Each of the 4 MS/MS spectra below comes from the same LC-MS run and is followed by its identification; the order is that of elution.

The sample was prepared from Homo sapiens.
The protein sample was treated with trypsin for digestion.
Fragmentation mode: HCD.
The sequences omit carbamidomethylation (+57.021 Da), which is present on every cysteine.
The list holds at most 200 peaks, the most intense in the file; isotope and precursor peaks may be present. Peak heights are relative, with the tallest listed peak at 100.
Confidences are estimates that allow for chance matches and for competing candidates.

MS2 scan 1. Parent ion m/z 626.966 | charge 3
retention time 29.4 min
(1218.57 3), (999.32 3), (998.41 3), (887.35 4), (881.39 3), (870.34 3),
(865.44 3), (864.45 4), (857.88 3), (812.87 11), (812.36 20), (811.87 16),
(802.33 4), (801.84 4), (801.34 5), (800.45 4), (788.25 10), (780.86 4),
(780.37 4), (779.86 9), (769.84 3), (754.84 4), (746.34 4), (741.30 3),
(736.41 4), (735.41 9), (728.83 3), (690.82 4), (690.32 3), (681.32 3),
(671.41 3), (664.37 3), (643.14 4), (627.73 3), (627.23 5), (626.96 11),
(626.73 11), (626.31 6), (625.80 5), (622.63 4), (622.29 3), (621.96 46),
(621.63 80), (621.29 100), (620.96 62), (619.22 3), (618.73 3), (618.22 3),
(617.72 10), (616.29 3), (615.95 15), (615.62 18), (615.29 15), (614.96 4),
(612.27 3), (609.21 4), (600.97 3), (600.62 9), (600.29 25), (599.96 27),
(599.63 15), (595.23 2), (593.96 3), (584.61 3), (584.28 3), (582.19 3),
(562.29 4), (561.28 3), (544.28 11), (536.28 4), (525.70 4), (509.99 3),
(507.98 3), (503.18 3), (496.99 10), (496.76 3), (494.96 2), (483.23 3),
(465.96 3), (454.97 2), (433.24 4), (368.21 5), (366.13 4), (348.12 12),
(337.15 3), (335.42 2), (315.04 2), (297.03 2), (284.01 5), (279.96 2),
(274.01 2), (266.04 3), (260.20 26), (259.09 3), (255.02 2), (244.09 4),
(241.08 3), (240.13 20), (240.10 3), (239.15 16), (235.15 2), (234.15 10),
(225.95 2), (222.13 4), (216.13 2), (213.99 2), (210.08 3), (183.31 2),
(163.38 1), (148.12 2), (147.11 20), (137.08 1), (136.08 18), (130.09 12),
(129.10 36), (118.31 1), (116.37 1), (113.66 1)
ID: QKNEEEEQEAKM(ox)ELK - 99%
Mods: oxidation on M12
Molecular formula: C76H127N21O32S
Intensity explained: 61%
Species: Homo sapiens
Interpreted peaks:
| m/z | ion |
|---|---|
| 129.10 | y1-H2O |
| 130.09 | y1-NH3 |
| 147.11 | y1 |
| 148.12 | y1 isotope |
| 239.15 | b2-H2O |
| 240.13 | b2-NH3 |
| 241.08 | int. EE-H2O |
| 244.09 | int. NE |
| 259.09 | int. EE |
| 260.20 | y2 |
| 368.21 | y6 2+ |
| 496.76 | y8 2+ |
| 536.28 | y4 |
| 561.28 | y9 2+ |
| 584.28 | y14 3+ |
| 584.61 | y14 3+ isotope |
| 612.27 | b5-NH3 |
| 620.96 | prec-H2O 3+ |
| 621.29 | prec-NH3 3+ |
| 621.63 | prec-NH3 3+ isotope |
| 621.96 | prec-NH3 3+ 2nd isotope |
| 622.29 | prec-NH3 3+ 3rd isotope |
| 626.96 | prec 3+ |
| 664.37 | y5 |
| 671.41 | y6-CH4SO |
| 681.32 | y11-H2O 2+ |
| 690.32 | y11 2+ |
| 690.82 | y11 2+ isotope |
| 735.41 | y6 |
| 736.41 | y6 isotope |
| 741.30 | b6-NH3 |
| 746.34 | y12-NH3 2+ |
| 754.84 | y12 2+ |
| 779.86 | y13-CH4SO 2+ |
| 780.37 | y13-CH4SO 2+ isotope |
| 800.45 | y7-CH4SO |
| 801.34 | b13-H2O 2+ |
| 801.84 | b13-H2O 2+ isotope |
| 811.87 | y13 2+ |
| 812.36 | y13 2+ isotope |
| 812.87 | y13 2+ 2nd isotope |
| 857.88 | b14-H2O 2+ |
| 864.45 | y7 |
| 870.34 | b7-NH3 |
| 998.41 | b8-NH3 |

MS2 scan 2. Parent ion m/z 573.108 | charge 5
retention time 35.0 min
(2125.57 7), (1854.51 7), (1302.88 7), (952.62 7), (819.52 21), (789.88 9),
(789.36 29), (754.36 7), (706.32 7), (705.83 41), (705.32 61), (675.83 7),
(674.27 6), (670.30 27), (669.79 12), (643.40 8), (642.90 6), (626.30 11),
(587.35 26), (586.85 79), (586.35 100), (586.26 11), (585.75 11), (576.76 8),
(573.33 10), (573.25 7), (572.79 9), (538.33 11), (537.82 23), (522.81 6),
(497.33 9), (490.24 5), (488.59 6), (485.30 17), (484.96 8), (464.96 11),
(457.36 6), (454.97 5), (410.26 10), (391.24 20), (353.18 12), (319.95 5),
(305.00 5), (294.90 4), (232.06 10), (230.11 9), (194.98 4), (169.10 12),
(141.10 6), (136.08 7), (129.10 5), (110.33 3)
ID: KENTENHSETPAAPALPPSAPPKPRPK - 90%
Mods: none
Molecular formula: C125H201N37O40
Intensity explained: 68%
Species: Homo sapiens
Interpreted peaks:
| m/z | ion |
|---|---|
| 129.10 | y1-H2O |
| 141.10 | int. PA-CO |
| 169.10 | int. PA |
| 353.18 | int. PPSA |
| 391.24 | y11 3+ |
| 410.26 | y7 2+ |
| 484.96 | y14 3+ |
| 497.33 | y4 |
| 537.82 | y10 2+ |
| 538.33 | y10 2+ isotope |
| 576.76 | b10-H2O 2+ |
| 585.75 | b10 2+ |
| 586.35 | y11 2+ |
| 586.85 | y11 2+ isotope |
| 587.35 | y11 2+ 2nd isotope |
| 642.90 | y12 2+ |
| 643.40 | y12 2+ isotope |
| 669.79 | b12 2+ |
| 705.32 | b13 2+ |
| 705.83 | b13 2+ isotope |
| 789.36 | b15 2+ |
| 819.52 | y7 |

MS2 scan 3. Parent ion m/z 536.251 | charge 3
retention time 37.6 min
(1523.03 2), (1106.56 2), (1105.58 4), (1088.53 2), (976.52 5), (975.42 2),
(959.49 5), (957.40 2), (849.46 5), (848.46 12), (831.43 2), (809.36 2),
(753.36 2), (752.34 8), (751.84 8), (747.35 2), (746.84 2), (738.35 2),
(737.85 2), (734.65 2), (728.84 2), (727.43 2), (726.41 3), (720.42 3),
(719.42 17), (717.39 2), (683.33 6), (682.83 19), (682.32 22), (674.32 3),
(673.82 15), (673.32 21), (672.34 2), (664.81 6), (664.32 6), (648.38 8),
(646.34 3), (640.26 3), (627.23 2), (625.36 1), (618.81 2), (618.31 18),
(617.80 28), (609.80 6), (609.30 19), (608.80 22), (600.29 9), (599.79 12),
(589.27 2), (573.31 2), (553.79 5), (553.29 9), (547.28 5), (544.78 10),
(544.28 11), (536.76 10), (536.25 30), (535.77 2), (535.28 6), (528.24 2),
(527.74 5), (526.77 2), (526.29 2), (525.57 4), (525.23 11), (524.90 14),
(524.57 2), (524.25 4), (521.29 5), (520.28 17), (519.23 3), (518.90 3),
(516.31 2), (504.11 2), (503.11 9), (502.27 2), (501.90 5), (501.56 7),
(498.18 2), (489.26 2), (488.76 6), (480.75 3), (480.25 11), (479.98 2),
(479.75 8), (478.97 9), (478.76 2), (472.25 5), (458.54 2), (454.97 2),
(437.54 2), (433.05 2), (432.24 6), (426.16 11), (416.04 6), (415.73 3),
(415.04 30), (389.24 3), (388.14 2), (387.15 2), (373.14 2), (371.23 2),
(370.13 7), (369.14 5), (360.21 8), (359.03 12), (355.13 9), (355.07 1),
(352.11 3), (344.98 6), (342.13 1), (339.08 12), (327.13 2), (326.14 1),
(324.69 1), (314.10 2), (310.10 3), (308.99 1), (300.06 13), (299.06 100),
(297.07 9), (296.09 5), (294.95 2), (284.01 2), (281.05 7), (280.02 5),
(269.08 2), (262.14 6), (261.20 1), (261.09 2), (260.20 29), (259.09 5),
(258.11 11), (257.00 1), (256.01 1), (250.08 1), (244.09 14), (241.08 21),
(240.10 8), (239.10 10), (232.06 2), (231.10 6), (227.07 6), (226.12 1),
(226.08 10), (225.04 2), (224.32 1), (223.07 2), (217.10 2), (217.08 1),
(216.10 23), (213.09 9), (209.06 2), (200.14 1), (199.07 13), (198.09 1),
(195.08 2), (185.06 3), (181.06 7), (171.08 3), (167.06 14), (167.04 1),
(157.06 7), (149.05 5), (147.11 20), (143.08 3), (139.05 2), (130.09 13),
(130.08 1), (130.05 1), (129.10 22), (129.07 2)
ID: NEEEEQEAKMELK - 99%
Mods: none
Molecular formula: C65H107N17O28S
Intensity explained: 44%
Species: Homo sapiens
Interpreted peaks:
| m/z | ion |
|---|---|
| 129.10 | y1-H2O |
| 130.09 | y1-NH3 |
| 147.11 | y1 |
| 216.10 | a2 |
| 217.10 | a2 isotope |
| 226.08 | b2-H2O |
| 227.07 | b2-NH3 |
| 244.09 | b2 |
| 260.20 | y2 |
| 261.20 | y2 isotope |
| 324.69 | y5 2+ |
| 355.13 | b3-H2O |
| 360.21 | y6 2+ |
| 369.14 | int. EEQ-H2O |
| 370.13 | int. EEE-H2O |
| 371.23 | y3-H2O |
| 373.14 | b3 |
| 387.15 | int. EEQ |
| 388.14 | int. EEE |
| 389.24 | y3 |
| 415.73 | y7-H2O 2+ |
| 479.75 | y8-H2O 2+ |
| 480.25 | y8-NH3 2+ |
| 480.75 | y8-NH3 2+ isotope |
| 488.76 | y8 2+ |
| 489.26 | y8 2+ isotope |
| 502.27 | y4-H2O |
| 520.28 | y4 |
| 521.29 | y4 isotope |
| 544.28 | y9-H2O 2+ |
| 544.78 | y9-H2O 2+ isotope |
| 553.29 | y9 2+ |
| 553.79 | y9 2+ isotope |
| 608.80 | y10-H2O 2+ |
| 609.30 | y10-H2O 2+ isotope |
| 609.80 | y10-H2O 2+ 2nd isotope |
| 617.80 | y10 2+ |
| 618.31 | y10 2+ isotope |
| 618.81 | y10 2+ 2nd isotope |
| 648.38 | y5 |
| 673.32 | y11-H2O 2+ |
| 673.82 | y11-H2O 2+ isotope |
| 674.32 | y11-H2O 2+ 2nd isotope |
| 682.32 | y11 2+ |
| 682.83 | y11 2+ isotope |
| 683.33 | y11 2+ 2nd isotope |
| 719.42 | y6 |
| 720.42 | y6 isotope |
| 737.85 | y12-H2O 2+ |
| 738.35 | y12-H2O 2+ isotope |
| 746.84 | y12 2+ |
| 831.43 | y7-NH3 |
| 848.46 | y7 |
| 849.46 | y7 isotope |
| 959.49 | y8-NH3 |
| 976.52 | y8 |
| 1088.53 | y9-NH3 |

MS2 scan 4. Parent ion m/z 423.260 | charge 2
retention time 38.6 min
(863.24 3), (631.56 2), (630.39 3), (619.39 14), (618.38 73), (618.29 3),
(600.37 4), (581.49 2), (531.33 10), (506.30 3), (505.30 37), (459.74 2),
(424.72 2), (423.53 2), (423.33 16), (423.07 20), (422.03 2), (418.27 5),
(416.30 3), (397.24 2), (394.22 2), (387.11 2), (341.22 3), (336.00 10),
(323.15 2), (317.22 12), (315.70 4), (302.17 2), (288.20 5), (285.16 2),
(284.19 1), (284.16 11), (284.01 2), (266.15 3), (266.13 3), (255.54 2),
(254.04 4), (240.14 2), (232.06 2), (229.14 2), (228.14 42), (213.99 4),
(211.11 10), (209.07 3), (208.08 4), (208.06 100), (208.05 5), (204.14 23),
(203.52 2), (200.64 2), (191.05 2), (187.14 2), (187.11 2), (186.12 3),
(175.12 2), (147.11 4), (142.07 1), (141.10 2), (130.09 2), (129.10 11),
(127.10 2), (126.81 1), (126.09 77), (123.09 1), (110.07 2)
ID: (ac)-GKLSTIGK - 90% or GK(ac)LSTIGK - 5%
Mods: acetylation on the N-terminus
Molecular formula: C37H68N10O12
Intensity explained: 44%
Species: Homo sapiens
Interpreted peaks, taking the likeliest candidate:
| m/z | ion |
|---|---|
| 129.10 | y1-H2O |
| 130.09 | y1-NH3 |
| 147.11 | y1 |
| 186.12 | y2-H2O |
| 187.11 | y2-NH3 |
| 204.14 | y2 |
| 211.11 | b2-NH3 |
| 228.14 | b2 |
| 229.14 | b2 isotope |
| 284.16 | int. LST-H2O |
| 302.17 | int. LST |
| 317.22 | y3 |
| 341.22 | b3 |
| 418.27 | y4 |
| 505.30 | y5 |
| 506.30 | y5 isotope |
| 600.37 | y6-H2O |
| 618.38 | y6 |
| 619.39 | y6 isotope |